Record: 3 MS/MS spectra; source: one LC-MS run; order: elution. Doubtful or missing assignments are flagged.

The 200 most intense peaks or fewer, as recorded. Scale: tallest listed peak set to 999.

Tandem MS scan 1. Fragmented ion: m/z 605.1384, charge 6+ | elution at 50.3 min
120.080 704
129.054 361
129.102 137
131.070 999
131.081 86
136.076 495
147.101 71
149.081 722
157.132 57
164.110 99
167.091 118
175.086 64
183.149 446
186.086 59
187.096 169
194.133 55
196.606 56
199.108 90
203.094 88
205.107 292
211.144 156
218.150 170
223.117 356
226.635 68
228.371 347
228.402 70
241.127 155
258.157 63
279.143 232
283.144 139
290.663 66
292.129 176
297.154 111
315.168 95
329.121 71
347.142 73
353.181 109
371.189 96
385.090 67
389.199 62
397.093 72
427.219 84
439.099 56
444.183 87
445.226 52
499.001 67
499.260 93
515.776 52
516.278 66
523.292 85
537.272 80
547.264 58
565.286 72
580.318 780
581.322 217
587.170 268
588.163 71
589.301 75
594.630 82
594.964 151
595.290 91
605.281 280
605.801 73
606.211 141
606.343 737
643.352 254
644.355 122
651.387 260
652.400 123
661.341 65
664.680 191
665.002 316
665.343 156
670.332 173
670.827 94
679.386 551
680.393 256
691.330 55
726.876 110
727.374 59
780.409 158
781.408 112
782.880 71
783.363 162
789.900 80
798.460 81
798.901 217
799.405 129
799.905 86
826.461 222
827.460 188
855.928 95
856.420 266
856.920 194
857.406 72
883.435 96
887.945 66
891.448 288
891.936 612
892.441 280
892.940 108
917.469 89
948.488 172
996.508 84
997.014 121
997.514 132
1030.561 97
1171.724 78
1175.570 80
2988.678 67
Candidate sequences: {"RTPPAGVFYQGWSATPITN[+0.9840]GALGHDIHHPRGDAK": "55%", "RTPPAGVFYQ[+0.9840]GWSATPITNGALGHDIHHPRGDAK": "30%", "something else": "15%"}
Peaks accounted for (best match): 218.15 is y2 | 167.09 is y3(2+) | 643.35 is y6 | 780.41 is y7 | 917.47 is y8 | 1030.56 is y9 | 515.78 is y9(2+) | 670.33 is y12(2+) | 726.88 is y13(2+) | 258.16 is b2 | 226.64 is b4(2+) | 523.29 is b5 | 580.32 is b6 | 290.66 is b6(2+) | 679.39 is b7 | 826.46 is b8 | 129.10 is y1-18 | 315.17 is y3-18 | 241.13 is b2-17 | 798.46 is a8 | 427.22 is internal-PITN[+0.9840] | 120.08 is immonium F | 136.08 is immonium Y | 516.28 is y9(2+) 13C | 581.32 is b6 13C | 644.36 is y6 13C | 680.39 is b7 13C | 727.37 is y13(2+) 13C | 781.41 is y7 13C | 827.46 is b8 13C

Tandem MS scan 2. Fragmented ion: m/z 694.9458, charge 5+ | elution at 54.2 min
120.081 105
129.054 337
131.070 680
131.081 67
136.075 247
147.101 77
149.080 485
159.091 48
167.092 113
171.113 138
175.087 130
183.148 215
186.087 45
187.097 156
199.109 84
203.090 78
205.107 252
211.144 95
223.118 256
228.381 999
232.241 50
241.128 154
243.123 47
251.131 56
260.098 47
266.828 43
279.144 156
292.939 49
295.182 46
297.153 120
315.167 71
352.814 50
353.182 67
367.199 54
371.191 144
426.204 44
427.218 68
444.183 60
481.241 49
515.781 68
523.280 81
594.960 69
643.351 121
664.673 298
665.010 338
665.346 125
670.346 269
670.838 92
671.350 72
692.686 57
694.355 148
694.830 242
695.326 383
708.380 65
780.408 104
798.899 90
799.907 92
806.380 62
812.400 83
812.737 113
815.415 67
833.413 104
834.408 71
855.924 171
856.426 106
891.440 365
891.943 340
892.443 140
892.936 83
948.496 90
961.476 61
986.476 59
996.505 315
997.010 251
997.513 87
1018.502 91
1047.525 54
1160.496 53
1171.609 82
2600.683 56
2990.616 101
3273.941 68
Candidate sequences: {"TPPAGVFYQGWSATPITN[+0.9840]GALGHDIHHPRGDAK selected as M+1": "85%", "TPPAGVFYQGWSATPITNGALGHDIHHPRGDAK selected as M+2": "5%"}
A deamidated peptide is hard to tell from a heavier isotope of the unmodified one.
Peaks accounted for (best match): 167.09 is y3(2+) | 643.35 is y6 | 780.41 is y7 | 515.78 is y9(2+) | 199.11 is b2 | 367.20 is b4 | 523.28 is b6 | 670.35 is b7 | 833.41 is b8 | 961.48 is b9 | 1018.50 is b10 | 315.17 is y3-18 | 815.42 is b8-18 | 171.11 is a2 | 120.08 is immonium F | 136.08 is immonium Y | 159.09 is immonium W | 671.35 is b7 13C

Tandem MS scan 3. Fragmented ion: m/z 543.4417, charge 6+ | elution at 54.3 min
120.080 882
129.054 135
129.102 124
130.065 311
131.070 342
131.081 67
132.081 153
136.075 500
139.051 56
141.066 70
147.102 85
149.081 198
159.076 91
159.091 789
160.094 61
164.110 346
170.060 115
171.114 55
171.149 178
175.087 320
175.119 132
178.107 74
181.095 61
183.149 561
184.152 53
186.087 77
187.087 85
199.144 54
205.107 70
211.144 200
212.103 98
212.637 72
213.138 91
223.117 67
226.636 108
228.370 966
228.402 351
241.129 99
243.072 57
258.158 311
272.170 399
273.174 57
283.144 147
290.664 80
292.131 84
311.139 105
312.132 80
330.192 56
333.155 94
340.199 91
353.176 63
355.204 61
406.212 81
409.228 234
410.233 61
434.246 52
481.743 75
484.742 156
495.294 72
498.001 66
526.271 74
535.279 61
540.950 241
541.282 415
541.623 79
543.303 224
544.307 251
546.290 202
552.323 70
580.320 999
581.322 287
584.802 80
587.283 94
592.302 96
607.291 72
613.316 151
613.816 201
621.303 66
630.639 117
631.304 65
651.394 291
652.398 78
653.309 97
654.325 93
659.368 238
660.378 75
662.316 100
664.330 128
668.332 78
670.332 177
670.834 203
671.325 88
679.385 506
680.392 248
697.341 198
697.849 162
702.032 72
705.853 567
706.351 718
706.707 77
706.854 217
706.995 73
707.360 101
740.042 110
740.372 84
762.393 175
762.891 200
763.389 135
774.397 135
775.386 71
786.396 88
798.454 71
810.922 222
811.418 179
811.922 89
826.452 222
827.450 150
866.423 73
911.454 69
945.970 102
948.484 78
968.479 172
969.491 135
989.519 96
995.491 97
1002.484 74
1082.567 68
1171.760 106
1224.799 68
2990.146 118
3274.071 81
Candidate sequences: {"RTPPAGVFYQGWSATPITN[+0.9840]GALGHDIHHPR selected as M+1": "80%", "RTPPAGVFYQ[+0.9840]GWSATPITNGALGHDIHHPR selected as M+1": "5%", "something else": "15%"}
Peaks accounted for (best match): 175.12 is y1 | 272.17 is y2 | 409.23 is y3 | 546.29 is y4 | 659.37 is y5 | 330.19 is y5(2+) | 774.40 is y6 | 911.45 is y7 | 968.48 is y8 | 484.74 is y8(2+) | 541.28 is y9(2+) | 258.16 is b2 | 355.20 is b3 | 178.11 is b3(2+) | 226.64 is b4(2+) | 580.32 is b6 | 290.66 is b6(2+) | 679.39 is b7 | 340.20 is b7(2+) | 826.45 is b8 | 989.52 is b9 | 654.33 is y12-17(2+) | 241.13 is b2-17 | 434.25 is b4-18 | 552.32 is a6 | 651.39 is a7 | 798.45 is a8 | 120.08 is immonium F | 136.08 is immonium Y | 159.09 is immonium W | 160.09 is immonium W 13C | 273.17 is y2 13C | 410.23 is y3 13C | 581.32 is b6 13C | 652.40 is a7 13C | 660.38 is y5 13C | 680.39 is b7 13C | 827.45 is b8 13C

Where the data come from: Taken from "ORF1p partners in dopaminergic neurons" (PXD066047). Proteins were cut into peptides with trypsin. How were the spectra acquired? On Orbitrap Exploris 480, using HCD.